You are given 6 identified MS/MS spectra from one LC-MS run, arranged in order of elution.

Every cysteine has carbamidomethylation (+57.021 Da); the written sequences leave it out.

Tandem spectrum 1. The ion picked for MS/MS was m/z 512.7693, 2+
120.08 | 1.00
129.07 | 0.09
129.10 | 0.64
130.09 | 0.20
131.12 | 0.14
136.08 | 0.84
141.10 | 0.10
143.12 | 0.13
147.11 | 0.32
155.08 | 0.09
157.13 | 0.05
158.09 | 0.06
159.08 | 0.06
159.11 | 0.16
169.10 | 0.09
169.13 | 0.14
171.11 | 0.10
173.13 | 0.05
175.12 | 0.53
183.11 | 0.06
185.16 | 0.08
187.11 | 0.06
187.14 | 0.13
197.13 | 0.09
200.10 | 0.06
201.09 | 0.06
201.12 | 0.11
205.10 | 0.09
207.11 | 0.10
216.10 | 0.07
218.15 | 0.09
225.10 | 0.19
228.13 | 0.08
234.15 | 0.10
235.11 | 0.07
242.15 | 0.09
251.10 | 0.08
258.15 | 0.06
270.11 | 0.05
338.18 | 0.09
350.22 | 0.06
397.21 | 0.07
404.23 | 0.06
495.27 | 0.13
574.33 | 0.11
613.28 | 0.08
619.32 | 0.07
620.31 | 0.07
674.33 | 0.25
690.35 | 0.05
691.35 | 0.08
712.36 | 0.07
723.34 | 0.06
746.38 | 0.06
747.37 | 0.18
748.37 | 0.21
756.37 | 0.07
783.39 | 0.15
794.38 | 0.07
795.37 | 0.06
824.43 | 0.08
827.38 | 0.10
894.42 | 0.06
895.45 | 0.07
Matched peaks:
175.12 y1
404.23 y4
574.33 y6
824.43 y8
895.45 y9
200.10 b2
620.31 b6
748.37 b8
158.09 y1-NH3
270.11 b3-NH3
228.13 internal GLG
242.15 internal LGA
136.08 imm. Y
Best hit: QASYGLGATR with an M+1 precursor (prob. 90%)
Modified residues: none

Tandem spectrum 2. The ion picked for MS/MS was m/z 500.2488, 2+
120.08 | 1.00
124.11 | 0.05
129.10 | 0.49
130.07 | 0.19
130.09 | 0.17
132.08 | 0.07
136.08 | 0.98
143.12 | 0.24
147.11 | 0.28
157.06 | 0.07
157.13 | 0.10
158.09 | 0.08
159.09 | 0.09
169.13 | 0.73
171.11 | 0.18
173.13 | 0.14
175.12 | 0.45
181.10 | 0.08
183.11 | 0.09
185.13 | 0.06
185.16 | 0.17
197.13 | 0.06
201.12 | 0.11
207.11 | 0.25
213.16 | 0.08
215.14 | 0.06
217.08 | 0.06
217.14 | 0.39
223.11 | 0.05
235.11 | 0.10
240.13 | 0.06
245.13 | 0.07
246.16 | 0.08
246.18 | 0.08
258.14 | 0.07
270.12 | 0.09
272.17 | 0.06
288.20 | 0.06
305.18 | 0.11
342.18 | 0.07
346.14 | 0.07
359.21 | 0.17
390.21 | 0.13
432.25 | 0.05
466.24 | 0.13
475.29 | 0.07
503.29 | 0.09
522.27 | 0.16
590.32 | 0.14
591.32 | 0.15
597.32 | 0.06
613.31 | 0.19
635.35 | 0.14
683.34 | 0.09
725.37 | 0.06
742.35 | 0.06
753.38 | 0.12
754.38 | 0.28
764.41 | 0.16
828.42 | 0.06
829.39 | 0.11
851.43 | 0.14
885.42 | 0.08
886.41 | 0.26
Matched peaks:
175.12 y1
359.21 y3
522.27 y4
635.35 y5
851.43 y7
235.11 b2
158.09 y1-NH3
342.18 y3-NH3
346.14 b3-H2O
207.11 a2
120.08 imm. F
136.08 imm. Y
Best hit: FSELYPSR with an M+1 precursor (prob. 90%)
Modified residues: none

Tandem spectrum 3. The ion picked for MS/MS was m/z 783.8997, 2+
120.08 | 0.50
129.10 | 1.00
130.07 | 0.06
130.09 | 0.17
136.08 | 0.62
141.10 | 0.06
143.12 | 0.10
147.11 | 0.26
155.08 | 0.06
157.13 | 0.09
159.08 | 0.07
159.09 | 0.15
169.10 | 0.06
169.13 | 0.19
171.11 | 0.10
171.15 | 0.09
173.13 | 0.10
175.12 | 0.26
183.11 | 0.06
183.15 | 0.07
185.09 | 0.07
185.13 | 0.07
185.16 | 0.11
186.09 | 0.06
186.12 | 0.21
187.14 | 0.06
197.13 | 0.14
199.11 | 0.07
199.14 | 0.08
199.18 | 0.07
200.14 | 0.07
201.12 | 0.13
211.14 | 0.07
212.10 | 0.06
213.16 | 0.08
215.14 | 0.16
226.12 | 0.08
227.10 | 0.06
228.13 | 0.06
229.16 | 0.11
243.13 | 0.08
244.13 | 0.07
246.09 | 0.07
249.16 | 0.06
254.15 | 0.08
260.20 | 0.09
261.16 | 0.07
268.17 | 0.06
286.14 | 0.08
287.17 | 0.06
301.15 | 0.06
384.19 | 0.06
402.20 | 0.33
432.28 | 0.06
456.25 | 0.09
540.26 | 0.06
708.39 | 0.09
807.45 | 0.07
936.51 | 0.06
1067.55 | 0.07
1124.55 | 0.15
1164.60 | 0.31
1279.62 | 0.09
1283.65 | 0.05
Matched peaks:
147.11 y1
260.20 y2
432.28 y4
708.39 y6
936.51 y8
1067.55 y9
1164.60 y10
1279.62 y11
159.08 b2
287.17 b3
402.20 b4
129.10 y1-H2O
130.09 y1-NH3
384.19 b4-H2O
120.08 imm. F
Best hit: TGKDPMEVFETALK with an M+1 precursor (prob. 99%)
Modified residues: none

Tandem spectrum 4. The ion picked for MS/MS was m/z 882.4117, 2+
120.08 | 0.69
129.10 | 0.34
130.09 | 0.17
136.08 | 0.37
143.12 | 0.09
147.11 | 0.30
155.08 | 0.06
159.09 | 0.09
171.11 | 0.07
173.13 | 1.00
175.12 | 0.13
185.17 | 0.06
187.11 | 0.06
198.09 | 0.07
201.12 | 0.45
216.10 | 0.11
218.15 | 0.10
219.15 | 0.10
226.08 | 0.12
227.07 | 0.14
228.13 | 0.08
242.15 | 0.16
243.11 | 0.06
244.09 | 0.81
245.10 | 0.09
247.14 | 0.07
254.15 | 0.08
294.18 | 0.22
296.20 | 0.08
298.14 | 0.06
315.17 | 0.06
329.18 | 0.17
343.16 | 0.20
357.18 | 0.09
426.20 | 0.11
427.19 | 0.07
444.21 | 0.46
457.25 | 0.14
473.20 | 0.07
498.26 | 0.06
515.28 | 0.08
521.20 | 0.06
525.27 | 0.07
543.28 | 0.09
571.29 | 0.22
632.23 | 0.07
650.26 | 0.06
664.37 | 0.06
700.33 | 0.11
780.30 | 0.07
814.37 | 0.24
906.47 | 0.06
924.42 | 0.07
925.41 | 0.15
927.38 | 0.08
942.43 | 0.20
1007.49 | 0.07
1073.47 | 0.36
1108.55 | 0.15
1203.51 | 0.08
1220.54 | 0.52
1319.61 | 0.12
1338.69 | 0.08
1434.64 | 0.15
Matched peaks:
147.11 y1
294.18 y2
457.25 y3
571.29 y4
700.33 y5
814.37 y6
942.43 y7
1073.47 y8
1220.54 y9
1319.61 y10
1434.64 y11
201.12 b2
329.18 b3
444.21 b4
543.28 b5
129.10 y1-H2O
130.09 y1-NH3
924.42 y7-H2O
925.41 y7-NH3
1203.51 y9-NH3
426.20 b4-H2O
427.19 b4-NH3
525.27 b5-H2O
173.13 a2
515.28 a5
216.10 internal QD-CO
219.15 internal VF-CO
242.15 internal LQ
243.11 internal QN
244.09 internal QD
247.14 internal VF
343.16 internal QDV
357.18 internal LQD
521.20 internal NENY
120.08 imm. F
136.08 imm. Y
Best hit: SLQDVFMQNENYFK with an M+1 precursor (prob. 99%)
Modified residues: none

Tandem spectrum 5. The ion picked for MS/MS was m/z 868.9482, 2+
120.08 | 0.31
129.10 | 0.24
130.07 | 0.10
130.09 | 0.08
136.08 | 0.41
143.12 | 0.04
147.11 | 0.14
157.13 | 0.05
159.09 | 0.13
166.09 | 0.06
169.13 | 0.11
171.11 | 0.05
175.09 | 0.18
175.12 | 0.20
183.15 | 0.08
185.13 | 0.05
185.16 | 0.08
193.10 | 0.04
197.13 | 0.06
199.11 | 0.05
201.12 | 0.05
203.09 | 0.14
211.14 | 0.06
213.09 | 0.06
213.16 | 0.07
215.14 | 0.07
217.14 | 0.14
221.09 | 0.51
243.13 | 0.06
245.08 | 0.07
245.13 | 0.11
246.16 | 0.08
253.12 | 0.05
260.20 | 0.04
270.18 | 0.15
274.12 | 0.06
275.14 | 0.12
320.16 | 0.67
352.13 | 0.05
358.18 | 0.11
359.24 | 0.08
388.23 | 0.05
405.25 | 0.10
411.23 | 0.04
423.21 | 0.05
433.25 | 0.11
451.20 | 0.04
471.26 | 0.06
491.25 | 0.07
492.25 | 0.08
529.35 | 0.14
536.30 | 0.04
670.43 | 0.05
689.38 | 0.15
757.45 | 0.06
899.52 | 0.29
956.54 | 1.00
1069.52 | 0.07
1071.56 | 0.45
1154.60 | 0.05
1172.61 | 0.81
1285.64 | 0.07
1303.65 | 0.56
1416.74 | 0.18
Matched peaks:
175.12 y1
246.16 y2
359.24 y3
529.35 y5
689.38 y6
899.52 y8
956.54 y9
1071.56 y10
1172.61 y11
1303.65 y12
1416.74 y13
221.09 b2
320.16 b3
433.25 b4
1154.60 y11-H2O
1285.64 y12-H2O
203.09 b2-H2O
193.10 a2
405.25 a4
143.12 internal GL-CO
157.13 internal LA-CO
171.11 internal GL
183.15 internal PL-CO
185.13 internal LA
185.16 internal VL-CO
211.14 internal PL
213.16 internal VL
217.14 internal LM-CO
245.13 internal LM
270.18 internal GVL
274.12 internal LC
136.08 imm. Y
Best hit: YGVLMTDGPLCGLLAR with an M+1 precursor (prob. 99%)
Modified residues: only the fixed ones

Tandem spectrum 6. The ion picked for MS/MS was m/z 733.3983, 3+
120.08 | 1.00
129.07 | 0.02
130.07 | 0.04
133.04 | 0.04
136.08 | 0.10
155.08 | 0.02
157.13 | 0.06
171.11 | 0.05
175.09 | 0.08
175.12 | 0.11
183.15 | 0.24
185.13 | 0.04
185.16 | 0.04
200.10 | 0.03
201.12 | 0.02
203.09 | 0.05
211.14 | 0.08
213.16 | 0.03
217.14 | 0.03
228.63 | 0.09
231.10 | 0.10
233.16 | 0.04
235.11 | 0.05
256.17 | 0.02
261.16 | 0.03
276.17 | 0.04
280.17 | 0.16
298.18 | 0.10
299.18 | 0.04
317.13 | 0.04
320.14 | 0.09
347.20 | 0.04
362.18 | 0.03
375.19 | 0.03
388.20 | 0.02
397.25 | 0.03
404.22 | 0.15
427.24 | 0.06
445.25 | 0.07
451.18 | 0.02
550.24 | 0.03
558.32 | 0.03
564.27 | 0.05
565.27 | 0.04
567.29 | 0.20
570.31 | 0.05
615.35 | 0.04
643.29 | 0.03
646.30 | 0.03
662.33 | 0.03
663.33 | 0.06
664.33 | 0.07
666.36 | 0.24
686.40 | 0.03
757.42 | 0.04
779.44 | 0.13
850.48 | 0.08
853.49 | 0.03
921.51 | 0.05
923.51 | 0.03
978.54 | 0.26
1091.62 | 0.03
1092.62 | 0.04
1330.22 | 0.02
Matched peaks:
175.12 y1
276.17 y2
347.20 y3
404.22 y4
567.29 y5
666.36 y6
779.44 y7
850.48 y8
921.51 y9
978.54 y10
1091.62 y11
203.09 b2
317.13 b3
643.29 b6-NH3
175.09 a2
129.07 internal GA
157.13 internal AI-CO
171.11 internal IG
183.15 internal PI-CO
185.13 internal AI
185.16 internal LV-CO
200.10 internal GAA
201.12 internal IS
211.14 internal PI
213.16 internal LV
235.11 internal SF
256.17 internal AAI
280.17 internal PIS-H2O
298.18 internal PIS
397.25 internal VPIS
445.25 internal PISF
615.35 internal PISFIG
120.08 imm. F
136.08 imm. Y
1092.62 y11 isotope
Best hit: MANMLVPISFIGAAIVYGATR with an M+3 precursor (prob. 99%)
Modified residues: none

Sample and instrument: The protease here was trypsin. Setup: Q Exactive HF, HCD.